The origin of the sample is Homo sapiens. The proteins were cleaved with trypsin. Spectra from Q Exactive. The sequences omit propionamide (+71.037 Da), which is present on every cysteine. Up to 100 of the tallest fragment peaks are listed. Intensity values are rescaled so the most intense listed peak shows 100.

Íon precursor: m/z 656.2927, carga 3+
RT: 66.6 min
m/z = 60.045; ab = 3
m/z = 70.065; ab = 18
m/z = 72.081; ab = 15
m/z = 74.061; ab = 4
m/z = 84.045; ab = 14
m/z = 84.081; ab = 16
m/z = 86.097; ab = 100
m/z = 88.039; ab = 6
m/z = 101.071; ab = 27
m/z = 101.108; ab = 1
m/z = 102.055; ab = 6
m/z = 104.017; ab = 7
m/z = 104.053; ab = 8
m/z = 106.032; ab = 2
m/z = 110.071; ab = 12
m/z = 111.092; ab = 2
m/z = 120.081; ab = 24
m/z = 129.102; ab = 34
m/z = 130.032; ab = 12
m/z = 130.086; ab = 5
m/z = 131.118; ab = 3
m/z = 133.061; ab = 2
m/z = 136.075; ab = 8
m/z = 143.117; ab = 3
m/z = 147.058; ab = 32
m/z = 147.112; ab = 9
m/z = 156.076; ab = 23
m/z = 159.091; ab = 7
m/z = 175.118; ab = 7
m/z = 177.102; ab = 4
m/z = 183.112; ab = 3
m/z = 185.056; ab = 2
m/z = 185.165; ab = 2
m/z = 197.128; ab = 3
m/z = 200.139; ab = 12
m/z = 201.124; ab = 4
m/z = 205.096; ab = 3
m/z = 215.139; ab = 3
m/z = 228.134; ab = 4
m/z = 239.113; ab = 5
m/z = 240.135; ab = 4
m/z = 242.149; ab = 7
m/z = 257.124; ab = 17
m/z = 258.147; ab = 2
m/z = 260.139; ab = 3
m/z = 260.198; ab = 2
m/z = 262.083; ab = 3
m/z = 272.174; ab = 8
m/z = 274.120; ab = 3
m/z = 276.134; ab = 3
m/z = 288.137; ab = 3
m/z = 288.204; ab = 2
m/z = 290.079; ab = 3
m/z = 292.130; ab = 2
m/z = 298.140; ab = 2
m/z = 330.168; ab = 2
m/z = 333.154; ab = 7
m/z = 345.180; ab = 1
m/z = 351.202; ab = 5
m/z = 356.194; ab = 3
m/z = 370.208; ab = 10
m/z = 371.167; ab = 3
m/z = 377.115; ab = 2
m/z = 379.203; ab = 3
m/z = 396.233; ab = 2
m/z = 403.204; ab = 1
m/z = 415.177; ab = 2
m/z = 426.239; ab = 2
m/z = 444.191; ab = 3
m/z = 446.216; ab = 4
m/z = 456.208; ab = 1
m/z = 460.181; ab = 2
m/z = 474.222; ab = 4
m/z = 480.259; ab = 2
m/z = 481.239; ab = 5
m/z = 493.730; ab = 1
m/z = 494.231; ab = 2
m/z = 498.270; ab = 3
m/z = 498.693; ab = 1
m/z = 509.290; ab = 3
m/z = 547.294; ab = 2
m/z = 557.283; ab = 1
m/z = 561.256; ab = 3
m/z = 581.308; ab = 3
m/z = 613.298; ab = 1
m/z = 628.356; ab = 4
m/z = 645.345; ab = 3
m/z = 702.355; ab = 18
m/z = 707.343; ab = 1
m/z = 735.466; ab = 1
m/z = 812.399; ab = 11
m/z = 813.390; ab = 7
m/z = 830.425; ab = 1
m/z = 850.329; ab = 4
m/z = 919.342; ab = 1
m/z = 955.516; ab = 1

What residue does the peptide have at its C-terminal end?
H = histidine.

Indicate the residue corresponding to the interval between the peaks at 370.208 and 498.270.
The residue matching the gap of 128.062 is glutamine (Q), residue mass 128.059.

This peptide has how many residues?
Its length is 16 residues.

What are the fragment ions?
60.05 → S immonium
74.06 → T immonium
84.05 → E-H2O immonium
84.08 → K-NH3 immonium
86.10 → L/I immonium
88.04 → D immonium
101.07 → Q immonium
101.11 → a1
102.06 → E immonium
110.07 → H immonium
120.08 → F immonium
156.08 → y1
239.11 → y2-H2O
240.14 → b2-H2O
257.12 → y2
258.15 → b2
345.18 → b3
370.21 → y3
377.12 → internal SCD
456.21 → b4-H2O
474.22 → b4
480.26 → y4-H2O
481.24 → y4-NH3
498.27 → y4
561.26 → b5
645.35 → y5
702.36 → y6
812.40 → y7-H2O
813.39 → y7-NH3
830.43 → y7
850.33 → b7

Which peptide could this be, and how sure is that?
KESESCDCLQGFQLTH (prob. 99%)

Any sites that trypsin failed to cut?
1, located after K1.

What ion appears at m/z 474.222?
Identity of m/z 474.222: b4 - the first 4 residues (KESE), charge 1+.

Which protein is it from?
Tubulin beta-2A chain (TUBB2A, Q13885), residues 122 to 137; it is shared, with other genes numbering 1.